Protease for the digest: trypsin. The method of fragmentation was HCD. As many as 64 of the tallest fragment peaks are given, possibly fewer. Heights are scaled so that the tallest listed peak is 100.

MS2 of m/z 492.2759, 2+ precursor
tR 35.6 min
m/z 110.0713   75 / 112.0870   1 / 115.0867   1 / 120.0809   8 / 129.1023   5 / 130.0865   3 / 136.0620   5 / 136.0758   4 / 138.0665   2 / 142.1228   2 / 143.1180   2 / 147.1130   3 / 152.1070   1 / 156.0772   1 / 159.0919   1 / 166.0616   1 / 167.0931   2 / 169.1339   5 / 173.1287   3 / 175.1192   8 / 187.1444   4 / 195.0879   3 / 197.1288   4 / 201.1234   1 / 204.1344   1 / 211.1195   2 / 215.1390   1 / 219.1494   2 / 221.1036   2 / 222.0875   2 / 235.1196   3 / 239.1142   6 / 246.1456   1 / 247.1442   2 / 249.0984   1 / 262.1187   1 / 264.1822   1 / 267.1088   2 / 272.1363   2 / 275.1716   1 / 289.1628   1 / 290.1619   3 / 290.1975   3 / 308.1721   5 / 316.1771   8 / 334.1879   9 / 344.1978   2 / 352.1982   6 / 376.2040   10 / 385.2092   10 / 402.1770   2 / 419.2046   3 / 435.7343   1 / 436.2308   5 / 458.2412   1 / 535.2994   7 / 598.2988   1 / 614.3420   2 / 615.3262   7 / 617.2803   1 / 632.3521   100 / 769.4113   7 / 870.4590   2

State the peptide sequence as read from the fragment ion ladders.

The neutral mass of the precursor (m/z 492.2759, 2+) is 982.537 Da.

y series, C-terminal residue first, counted from water plus a proton (19.018):
y1 175.1192: +156.1014 = R
y2 289.1628: +114.0436 = N
y3 436.2308: +147.0680 = F
y4 535.2994: +99.0686 = V
y5 632.3521: +97.0527 = P
y6 769.4113: +137.0592 = H
y7 870.4590: +101.0477 = T
The last y ion falls 113.09 short of MH+, which corresponds to L/I

Series: b; read from: N-terminus; start: a proton (1.007):
b2 215.1390: +214.1317 = a gap (could be L/I + T, in either order)
b3 352.1982: +137.0592 = H

The match is LTHPVFNR (calculated mass 982.535 Da). The ladders do not distinguish L from I.

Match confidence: secure
Peak identities:
- 175.12: y(1)
- 289.16: y(2)
- 436.23: y(3)
- 535.30: y(4)
- 632.35: y(5)
- 769.41: y(6)
- 385.21: y(6) 2+
- 870.46: y(7)
- 435.73: y(7) 2+
- 215.14: b(2)
- 352.20: b(3)
- 272.14: y(2)-NH3
- 419.20: y(3)-NH3
- 615.33: y(5)-NH3
- 197.13: b(2)-H2O
- 334.19: b(3)-H2O
- 187.14: a(2)
- 211.12: int(TH-CO)
- 219.15: int(VF-CO)
- 221.10: int(TH-H2O)
- 235.12: int(HP)
- 239.11: int(TH)
- 247.14: int(VF)
- 262.12: int(FN)
- 344.20: int(PVF)
- 458.24: int(PVFN)
- 110.07: H immonium
- 112.09: R-NH3 immonium
- 120.08: F immonium